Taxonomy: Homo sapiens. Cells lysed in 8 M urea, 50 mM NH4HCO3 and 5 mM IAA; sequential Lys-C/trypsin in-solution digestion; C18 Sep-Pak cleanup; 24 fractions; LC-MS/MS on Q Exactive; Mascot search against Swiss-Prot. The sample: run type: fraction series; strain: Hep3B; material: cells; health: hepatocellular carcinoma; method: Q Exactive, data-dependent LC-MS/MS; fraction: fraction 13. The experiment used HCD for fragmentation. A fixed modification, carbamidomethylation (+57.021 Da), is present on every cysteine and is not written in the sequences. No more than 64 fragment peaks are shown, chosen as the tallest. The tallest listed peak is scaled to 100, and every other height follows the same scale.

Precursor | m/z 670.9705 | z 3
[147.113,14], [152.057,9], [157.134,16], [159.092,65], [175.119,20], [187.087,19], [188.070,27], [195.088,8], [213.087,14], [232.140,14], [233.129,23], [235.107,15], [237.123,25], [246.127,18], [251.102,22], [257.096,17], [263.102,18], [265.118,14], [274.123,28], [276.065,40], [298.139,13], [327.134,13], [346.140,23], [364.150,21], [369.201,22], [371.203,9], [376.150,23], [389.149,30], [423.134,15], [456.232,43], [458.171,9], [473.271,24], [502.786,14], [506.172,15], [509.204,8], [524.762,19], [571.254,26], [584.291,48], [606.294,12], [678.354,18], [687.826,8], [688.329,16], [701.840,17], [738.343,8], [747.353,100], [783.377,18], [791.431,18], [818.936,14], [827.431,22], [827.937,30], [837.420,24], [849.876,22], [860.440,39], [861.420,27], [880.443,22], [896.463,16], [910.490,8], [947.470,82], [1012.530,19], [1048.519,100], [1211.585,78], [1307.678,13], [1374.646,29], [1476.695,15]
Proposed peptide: LCDFTYYTSLYQSHGR
Certainty: almost certain
PTMs: only the fixed ones
Molecular formula: C90H127N23O28S
Monoisotopic mass: 2009.8942 Da
Share of listed intensity explained: 57%
Backbone bonds with an ion: 14 of 15
Protein match: Pyroglutamyl-peptidase 1 (PGPEP1, Q9NXJ5)
Position in protein: 148-163
Organism: Homo sapiens
Precursor neutral mass: 2009.890 Da
Stretches of unproven order: L1-C2
Fragment annotation: 1048.519 y9 | 747.353 y6 | 947.470 y8 | 1211.585 y10 | 584.291 y5 | 456.232 y4 | 276.065 int CD | 860.440 y7 | 389.149 b3 | 1374.646 y11 | 274.123 b2 | 237.123 int TY-CO | 346.140 int DFT-H2O | 369.201 y3 | 364.150 int DFT | 175.119 y1 | 524.762 y9++ | 263.102 int DF | 246.127 a2 | 235.107 int DF-CO | 423.134 int CDF | 265.118 int TY | 232.140 y2 | 327.134 int YY | 606.294 y10++ | 687.826 y11++ | 738.343 y12++ | 195.088 int HG